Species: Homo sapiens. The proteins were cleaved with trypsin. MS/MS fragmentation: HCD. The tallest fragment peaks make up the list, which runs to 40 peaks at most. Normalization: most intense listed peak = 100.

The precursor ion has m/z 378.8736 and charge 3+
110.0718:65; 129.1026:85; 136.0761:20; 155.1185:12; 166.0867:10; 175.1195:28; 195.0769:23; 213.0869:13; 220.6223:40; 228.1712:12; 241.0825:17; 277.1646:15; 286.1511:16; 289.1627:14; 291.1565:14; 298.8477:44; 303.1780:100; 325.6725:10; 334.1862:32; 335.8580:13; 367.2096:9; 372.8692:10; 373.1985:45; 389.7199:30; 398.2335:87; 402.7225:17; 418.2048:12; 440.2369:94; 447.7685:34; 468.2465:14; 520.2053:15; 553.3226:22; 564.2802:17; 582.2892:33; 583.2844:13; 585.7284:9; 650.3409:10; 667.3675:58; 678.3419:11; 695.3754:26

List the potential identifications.
[-17.0265]-QEVKNLHQR, probability 0.99

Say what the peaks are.
y1+ (175.12) | y2+ (303.18) | y3+ (440.24) | y3++ (220.62) | y4+ (553.32) | y4++ (277.16) | y5+ (667.37) | y5++ (334.19) | y6++ (398.23) | y7++ (447.77) | y7+++ (298.85) | b2+ (241.08) | b4+ (468.25) | b5+ (582.29) | b6+ (695.38) | y2-NH3+ (286.15) | y5-NH3+ (650.34) | y5-NH3++ (325.67) | y6-NH3++ (389.72) | b5-H2O+ (564.28) | b6-NH3+ (678.34) | a2+ (213.09) | parent-H2O+++ (372.87) | parent-NH3+++ (373.20) | internal VK (228.17) | immonium H (110.07)